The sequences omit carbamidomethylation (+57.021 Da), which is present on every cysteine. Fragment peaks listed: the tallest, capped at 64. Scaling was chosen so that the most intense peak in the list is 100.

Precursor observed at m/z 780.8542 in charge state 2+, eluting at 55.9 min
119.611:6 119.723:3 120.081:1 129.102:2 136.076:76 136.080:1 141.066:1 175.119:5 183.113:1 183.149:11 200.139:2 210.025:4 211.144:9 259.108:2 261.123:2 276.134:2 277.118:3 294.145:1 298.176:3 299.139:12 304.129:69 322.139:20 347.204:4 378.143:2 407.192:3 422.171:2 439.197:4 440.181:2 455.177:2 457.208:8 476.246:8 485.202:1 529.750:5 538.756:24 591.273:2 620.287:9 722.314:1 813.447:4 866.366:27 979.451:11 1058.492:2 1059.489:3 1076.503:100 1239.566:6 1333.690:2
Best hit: GTYYPLSGMDEATR
Conf.: 0.99
Formula: C67H101N17O24S | Theoretical neutral mass: 1559.6926 Da | Protein's organism: Porites lobata | Neutral mass: 1559.694 Da | Residues the ladder does not order: G1-Y3, S7-G8, A12-T13
What each peak is: 136.076 Imm-Y; 141.066 b2-H2O; 175.119 y1; 183.149 PL-CO internal; 211.144 PL internal; 261.123 YP internal; 294.145 a3; 298.176 PLS internal; 304.129 b3-H2O; 322.139 b3; 347.204 y3; 457.208 a4; 476.246 y4; 485.202 b4; 529.750 y10-H2O 2+; 538.756 y10 2+; 591.273 y5; 620.287 y11 2+; 722.314 y6; 866.366 y8; 979.451 y9; 1058.492 y10-H2O; 1076.503 y10; 1239.566 y11

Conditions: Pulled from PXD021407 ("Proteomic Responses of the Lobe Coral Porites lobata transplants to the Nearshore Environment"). The sample analysed here came from Porites lobata. The sample: material: coral fragment; extract: host S9 post-mitochondrial protein fraction, tryptic digest. enzyme=trypsin. Run on Q Exactive, fragmented with HCD.